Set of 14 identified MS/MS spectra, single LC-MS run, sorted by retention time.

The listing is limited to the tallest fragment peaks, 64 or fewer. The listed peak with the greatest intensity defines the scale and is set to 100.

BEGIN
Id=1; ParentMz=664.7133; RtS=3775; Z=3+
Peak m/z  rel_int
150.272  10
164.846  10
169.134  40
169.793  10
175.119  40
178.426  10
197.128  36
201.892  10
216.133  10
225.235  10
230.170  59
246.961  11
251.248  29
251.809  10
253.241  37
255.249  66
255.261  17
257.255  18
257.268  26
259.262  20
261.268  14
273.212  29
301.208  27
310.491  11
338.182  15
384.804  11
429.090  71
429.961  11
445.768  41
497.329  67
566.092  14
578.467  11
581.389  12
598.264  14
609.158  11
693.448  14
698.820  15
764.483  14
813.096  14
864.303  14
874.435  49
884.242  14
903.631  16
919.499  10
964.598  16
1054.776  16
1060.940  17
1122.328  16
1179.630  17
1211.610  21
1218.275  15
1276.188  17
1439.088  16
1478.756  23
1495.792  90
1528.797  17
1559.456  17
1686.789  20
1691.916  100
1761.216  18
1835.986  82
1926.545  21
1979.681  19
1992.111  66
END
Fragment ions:
175.12,y1
874.44,y9
1495.79,y15
1691.92,y17
301.21,b1
497.33,b3
693.45,b5
764.48,b6
1211.61,y12-NH3
1478.76,y15-NH3
273.21,a1
1992.11,precursor
230.17,tag ion
Putative IDs:
1. (+229.16)-APVPVAPTRPSNSTAAAR - fairly confident

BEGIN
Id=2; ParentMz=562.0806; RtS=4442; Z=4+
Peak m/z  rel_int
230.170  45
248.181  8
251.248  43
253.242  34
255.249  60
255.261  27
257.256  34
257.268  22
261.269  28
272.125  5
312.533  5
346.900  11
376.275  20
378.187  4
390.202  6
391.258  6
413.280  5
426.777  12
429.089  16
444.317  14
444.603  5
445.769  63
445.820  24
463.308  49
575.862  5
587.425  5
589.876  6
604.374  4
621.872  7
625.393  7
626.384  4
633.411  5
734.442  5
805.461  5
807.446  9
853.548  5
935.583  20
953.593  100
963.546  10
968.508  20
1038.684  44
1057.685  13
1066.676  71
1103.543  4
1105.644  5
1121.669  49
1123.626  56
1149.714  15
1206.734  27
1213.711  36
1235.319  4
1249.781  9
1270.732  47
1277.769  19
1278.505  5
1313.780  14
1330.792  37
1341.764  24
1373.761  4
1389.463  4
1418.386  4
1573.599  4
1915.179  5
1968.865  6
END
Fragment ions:
376.28,y1
463.31,y2
633.41,y4
805.46,y6
587.43,b1
391.26,b3^2
426.78,b4^2
953.59,b5
1066.68,b6
1213.71,b7
1270.73,b8
1341.76,b9
935.58,b5-H2O
1149.71,b7-CH4SO
1206.73,b8-CH4SO
1277.77,b9-CH4SO
1038.68,a6
1313.78,a9
272.13,int(VGD)
230.17,tag ion
Putative IDs:
1. (+229.16)-K(+229.16)HGATIM(+15.99)GAVGDAVSK(+229.16) - confident

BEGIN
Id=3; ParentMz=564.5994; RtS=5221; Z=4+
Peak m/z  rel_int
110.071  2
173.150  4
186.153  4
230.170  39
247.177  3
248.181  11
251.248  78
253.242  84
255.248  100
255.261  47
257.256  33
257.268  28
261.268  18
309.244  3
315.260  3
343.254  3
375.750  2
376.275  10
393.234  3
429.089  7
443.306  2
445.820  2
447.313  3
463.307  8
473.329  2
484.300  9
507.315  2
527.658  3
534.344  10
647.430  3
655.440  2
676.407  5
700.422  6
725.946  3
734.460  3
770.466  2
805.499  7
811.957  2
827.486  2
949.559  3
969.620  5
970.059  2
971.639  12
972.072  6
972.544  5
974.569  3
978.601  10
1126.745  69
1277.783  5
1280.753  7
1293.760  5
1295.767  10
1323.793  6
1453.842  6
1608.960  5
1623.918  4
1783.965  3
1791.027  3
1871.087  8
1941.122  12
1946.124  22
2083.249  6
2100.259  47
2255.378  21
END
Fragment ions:
376.28,y1
447.31,y2
534.34,y3
647.43,y4
734.46,y5
805.50,y6
1277.78,y8
393.23,b1
375.75,b2^2
978.60,b4
725.95,b6^2
484.30,b6^3
1608.96,b8
2255.38,precursor
230.17,tag ion
Putative IDs:
1. (+229.16)-YK(+229.16)LDK(+229.16)DASLSAK(+229.16) - fairly confident

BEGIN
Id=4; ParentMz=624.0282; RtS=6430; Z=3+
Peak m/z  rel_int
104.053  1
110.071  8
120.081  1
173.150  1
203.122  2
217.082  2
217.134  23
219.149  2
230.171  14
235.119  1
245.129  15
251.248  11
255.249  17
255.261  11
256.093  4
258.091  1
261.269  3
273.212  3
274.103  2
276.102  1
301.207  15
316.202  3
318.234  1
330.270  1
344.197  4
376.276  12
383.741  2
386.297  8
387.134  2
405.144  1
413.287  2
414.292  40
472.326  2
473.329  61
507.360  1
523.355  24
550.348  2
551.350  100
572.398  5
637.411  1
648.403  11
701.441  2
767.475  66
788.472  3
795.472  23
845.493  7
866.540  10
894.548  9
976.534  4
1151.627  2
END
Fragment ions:
376.28,y1
473.33,y2
572.40,y3
701.44,y4
788.47,y5
845.49,y6
976.53,y7
301.21,b1
414.29,b2
551.35,b3
648.40,b4
795.47,b5
894.55,b6
1151.63,b9-H2O
273.21,a1
386.30,a2
523.36,a3
767.48,a5
866.54,a6
217.08,int(SE)
217.13,int(PF-CO)
235.12,int(HP)
245.13,int(PF)
256.09,int(GSE-H2O)
258.09,int(MGS-H2O)
274.10,int(GSE)
276.10,int(MGS)
344.20,int(PFV)
405.14,int(MGSE)
104.05,imm. M
110.07,imm. H
120.08,imm. F
230.17,tag ion
Putative IDs:
1. (+229.16)-ALHPFVMGSEVPK(+229.16) - confident

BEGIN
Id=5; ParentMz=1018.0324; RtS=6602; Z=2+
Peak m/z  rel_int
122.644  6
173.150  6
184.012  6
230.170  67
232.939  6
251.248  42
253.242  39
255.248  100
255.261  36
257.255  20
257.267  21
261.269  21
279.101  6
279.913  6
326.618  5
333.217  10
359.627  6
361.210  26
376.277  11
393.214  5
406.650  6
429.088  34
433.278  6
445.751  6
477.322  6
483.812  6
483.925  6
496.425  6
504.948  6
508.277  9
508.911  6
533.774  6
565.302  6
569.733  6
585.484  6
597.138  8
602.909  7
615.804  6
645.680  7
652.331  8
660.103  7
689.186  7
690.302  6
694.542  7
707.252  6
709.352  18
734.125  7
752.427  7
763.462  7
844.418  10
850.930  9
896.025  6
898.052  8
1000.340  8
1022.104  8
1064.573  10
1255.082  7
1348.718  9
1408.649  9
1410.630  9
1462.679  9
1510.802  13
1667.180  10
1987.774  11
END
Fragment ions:
376.28,y1
477.32,y2
1064.57,y9
361.21,b1
508.28,b2
565.30,b3
652.33,b4
709.35,b5
333.22,a1
230.17,tag ion
Putative IDs:
1. (+229.16)-MFGSGYVSTGGPSTTK(+229.16) - fairly confident

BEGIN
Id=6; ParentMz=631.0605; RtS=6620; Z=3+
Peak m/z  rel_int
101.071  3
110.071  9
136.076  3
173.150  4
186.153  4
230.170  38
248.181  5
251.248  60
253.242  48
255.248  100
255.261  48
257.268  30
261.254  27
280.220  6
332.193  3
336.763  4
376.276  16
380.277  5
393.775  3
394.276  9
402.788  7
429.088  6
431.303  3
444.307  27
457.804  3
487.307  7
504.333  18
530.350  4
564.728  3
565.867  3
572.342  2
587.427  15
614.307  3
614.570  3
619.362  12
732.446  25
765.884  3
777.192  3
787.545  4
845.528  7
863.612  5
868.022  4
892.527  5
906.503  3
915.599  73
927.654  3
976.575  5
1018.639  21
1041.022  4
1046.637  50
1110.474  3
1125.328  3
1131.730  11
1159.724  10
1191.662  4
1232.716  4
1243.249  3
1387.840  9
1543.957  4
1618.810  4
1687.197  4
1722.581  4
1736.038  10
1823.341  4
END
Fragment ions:
376.28,y1
504.33,y2
619.36,y3
732.45,y4
845.53,y5
976.58,y6
1191.66,y8
587.43,b1
787.55,b3
394.28,b3^2
915.60,b4
1046.64,b5
1159.72,b6
1387.84,b8
487.31,y2-NH3
1131.73,a6
101.07,imm. Q
230.17,tag ion
Putative IDs:
1. (+229.16)-K(+229.16)LSQMILDQK(+229.16) - confident

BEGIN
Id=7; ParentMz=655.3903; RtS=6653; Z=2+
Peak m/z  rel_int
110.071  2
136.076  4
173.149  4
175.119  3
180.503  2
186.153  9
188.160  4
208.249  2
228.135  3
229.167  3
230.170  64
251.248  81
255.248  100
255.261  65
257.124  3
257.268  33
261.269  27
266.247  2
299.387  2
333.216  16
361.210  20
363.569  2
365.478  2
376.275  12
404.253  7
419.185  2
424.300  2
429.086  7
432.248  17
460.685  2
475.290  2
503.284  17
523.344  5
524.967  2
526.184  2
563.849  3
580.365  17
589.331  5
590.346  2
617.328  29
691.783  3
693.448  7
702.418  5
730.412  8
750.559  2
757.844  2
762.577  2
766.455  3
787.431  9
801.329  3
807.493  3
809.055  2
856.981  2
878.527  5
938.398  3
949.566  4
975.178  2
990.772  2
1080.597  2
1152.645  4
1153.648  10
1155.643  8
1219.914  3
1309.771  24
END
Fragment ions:
376.28,y1
523.34,y2
580.37,y3
693.45,y4
807.49,y5
404.25,y5^2
878.53,y6
949.57,y7
475.29,y7^2
361.21,b1
432.25,b2
503.28,b3
617.33,b4
730.41,b5
787.43,b6
333.22,a1
589.33,a4
702.42,a5
1309.77,precursor
257.12,int(AAN)
230.17,tag ion
Putative IDs:
1. (+229.16)-MAANLGFK(+229.16) - confident

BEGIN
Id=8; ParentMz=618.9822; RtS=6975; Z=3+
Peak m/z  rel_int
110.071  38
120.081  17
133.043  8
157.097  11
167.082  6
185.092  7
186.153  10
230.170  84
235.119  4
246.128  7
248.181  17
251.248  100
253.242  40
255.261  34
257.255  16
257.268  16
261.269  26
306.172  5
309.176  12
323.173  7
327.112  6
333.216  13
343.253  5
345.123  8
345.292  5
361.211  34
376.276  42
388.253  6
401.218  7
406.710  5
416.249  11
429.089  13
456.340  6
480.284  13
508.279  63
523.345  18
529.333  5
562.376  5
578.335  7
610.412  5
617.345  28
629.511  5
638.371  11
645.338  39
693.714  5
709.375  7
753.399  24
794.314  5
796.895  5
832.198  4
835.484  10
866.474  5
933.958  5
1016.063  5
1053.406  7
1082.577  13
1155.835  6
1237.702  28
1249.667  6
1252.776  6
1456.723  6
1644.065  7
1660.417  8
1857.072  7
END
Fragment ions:
376.28,y1
523.35,y2
638.37,y3
753.40,y4
361.21,b1
508.28,b2
645.34,b3
323.17,b3^2
333.22,a1
480.28,a2
617.35,a3
327.11,int(PSC(+57.02)-H2O)
345.12,int(PSC(+57.02))
110.07,imm. H
120.08,imm. F
133.04,imm. C(cam)
230.17,tag ion
Putative IDs:
1. (+229.16)-MFHPSC(+57.02)LDDFK(+229.16) - confident

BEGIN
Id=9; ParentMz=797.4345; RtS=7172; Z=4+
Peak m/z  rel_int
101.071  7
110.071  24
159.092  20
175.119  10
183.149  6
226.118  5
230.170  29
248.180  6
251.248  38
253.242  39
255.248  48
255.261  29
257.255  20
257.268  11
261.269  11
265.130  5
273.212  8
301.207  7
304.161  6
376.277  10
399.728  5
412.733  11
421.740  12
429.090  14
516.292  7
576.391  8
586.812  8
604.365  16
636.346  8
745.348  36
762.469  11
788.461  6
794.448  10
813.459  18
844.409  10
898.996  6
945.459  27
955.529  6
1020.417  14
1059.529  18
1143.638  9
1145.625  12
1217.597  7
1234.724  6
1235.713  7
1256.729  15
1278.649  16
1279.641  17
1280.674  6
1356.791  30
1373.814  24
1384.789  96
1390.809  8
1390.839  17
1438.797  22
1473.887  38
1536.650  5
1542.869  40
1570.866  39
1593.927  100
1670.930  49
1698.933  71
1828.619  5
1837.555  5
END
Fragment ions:
175.12,y1
304.16,y2
745.35,y6
844.41,y7
945.46,y8
1278.65,y11
1143.64,b8
1256.73,b9
1384.79,b10
1570.87,b11
1698.93,b12
1356.79,a10
1542.87,a11
1670.93,a12
101.07,imm. Q
110.07,imm. H
159.09,imm. W
230.17,tag ion
1279.64,y11+i
Putative IDs:
1. (+229.16)-GQQIFRPSLQWQPIPVHTVPQSEER - fairly confident

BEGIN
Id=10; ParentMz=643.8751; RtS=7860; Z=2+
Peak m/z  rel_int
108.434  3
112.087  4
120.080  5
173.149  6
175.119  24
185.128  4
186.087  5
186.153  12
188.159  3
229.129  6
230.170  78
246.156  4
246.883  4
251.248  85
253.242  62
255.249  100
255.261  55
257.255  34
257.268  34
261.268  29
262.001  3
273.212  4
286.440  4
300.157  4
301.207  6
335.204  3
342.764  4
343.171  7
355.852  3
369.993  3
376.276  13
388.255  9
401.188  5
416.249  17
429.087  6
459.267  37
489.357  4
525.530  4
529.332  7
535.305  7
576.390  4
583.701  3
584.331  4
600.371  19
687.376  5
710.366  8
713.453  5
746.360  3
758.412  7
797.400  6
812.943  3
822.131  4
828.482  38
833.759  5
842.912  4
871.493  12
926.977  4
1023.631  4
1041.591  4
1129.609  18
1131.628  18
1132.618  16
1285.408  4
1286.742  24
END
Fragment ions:
175.12,y1
246.16,y2
459.27,y4
687.38,y6
758.41,y7
871.49,y8
416.25,b1
529.33,b2
600.37,b3
713.45,b4
828.48,b5
1041.59,b7
229.13,y2-NH3
343.17,y3-NH3
388.26,a1
1286.74,precursor
300.16,int(AID)
112.09,imm. R-NH3
230.17,tag ion
Putative IDs:
1. (+229.16)-WLAIDVNAR - confident

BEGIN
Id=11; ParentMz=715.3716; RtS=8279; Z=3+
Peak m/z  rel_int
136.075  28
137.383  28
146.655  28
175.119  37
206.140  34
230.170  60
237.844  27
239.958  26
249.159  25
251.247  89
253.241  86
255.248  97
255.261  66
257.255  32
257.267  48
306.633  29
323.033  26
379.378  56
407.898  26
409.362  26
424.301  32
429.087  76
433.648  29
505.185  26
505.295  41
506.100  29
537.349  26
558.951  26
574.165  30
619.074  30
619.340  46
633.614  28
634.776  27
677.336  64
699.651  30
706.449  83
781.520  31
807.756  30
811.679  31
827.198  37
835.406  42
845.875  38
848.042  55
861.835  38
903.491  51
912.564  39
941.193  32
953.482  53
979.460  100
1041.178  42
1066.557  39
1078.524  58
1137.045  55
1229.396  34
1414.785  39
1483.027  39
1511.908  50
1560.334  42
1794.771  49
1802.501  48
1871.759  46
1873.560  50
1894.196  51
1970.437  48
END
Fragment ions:
175.12,y1
677.34,y5
953.48,y7
1066.56,y8
505.30,b2
619.34,b3
835.41,b5
979.46,b7
1078.52,b8
136.08,imm. Y
230.17,tag ion
Putative IDs:
1. (+229.16)-FQNSESGVIYITC(+57.02)QLR - confident

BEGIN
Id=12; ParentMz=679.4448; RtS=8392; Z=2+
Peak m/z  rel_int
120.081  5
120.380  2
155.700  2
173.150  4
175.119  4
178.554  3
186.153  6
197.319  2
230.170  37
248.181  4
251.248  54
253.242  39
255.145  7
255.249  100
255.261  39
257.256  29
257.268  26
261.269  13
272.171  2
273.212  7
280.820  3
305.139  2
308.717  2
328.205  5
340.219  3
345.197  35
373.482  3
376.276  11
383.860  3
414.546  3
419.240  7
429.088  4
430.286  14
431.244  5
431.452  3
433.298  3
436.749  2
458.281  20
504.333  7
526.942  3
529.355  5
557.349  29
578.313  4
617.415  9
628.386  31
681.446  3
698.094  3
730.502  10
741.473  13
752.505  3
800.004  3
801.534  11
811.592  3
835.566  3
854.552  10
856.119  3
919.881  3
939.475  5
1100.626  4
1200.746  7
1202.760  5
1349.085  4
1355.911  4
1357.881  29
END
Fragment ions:
376.28,y1
504.33,y2
617.42,y3
730.50,y4
801.53,y5
345.20,b1
458.28,b2
557.35,b3
628.39,b4
741.47,b5
854.55,b6
430.29,a2
529.36,a3
1357.88,precursor
230.17,tag ion
Putative IDs:
1. (+229.16)-DLVAILQK(+229.16) - confident

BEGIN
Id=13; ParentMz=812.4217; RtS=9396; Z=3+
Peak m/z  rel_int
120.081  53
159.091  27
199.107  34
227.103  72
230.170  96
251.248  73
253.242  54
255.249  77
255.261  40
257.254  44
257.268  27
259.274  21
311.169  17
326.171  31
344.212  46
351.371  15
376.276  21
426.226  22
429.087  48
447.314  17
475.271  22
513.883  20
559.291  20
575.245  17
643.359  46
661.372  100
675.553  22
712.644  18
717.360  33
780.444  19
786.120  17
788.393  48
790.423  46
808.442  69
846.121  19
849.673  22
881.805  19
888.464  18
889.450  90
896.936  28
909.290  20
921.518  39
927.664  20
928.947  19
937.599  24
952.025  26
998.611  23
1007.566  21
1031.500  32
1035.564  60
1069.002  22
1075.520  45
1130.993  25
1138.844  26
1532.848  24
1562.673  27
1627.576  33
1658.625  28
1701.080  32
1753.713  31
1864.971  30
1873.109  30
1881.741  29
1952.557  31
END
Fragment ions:
559.29,y5
717.36,y7
788.39,y8
889.45,y9
1075.52,y10
475.27,b3
661.37,b5
808.44,b6
921.52,b7
1035.56,b8
643.36,b5-H2O
790.42,b6-H2O
780.44,a6
1007.57,a8
326.17,int(PEV)
120.08,imm. F
159.09,imm. W
230.17,tag ion
Putative IDs:
1. (+229.16)-SASVSFLNPEVWTASAAQQGR - confident

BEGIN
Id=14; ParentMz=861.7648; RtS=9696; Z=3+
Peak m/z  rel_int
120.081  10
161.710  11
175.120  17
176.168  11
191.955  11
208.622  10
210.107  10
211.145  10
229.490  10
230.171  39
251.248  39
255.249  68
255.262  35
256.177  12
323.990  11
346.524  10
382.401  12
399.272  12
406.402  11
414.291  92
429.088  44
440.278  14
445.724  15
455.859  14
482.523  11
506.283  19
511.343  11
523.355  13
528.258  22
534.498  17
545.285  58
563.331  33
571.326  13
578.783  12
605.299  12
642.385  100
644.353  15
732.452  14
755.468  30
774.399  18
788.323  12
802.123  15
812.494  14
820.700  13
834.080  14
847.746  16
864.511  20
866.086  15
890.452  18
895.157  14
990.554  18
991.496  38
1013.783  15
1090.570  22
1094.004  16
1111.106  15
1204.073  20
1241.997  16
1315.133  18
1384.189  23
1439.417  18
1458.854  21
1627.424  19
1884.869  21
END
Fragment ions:
175.12,y1
545.29,y4
644.35,y5
528.26,y8^2
414.29,b2
511.34,b3
642.39,b4
755.47,b5
890.45,y7-CH4SO
991.50,y8-CH4SO
1090.57,y9-CH4SO
230.17,tag ion
Putative IDs:
1. (+229.16)-ALPMLTSQDNEVTYM(+15.99)VPWSR - fairly confident

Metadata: This sample is of Cyprinodon variegatus origin. Conditions of this sample: run type: fraction series; material: liver; sex: male; TMT mix: 5 ethinyl estradiol 100 ng/L pools and 5 solvent control (DMSO) pools; time: 7 days exposure. Cleaved with trypsin. The measurements were made on LTQ Orbitrap Elite.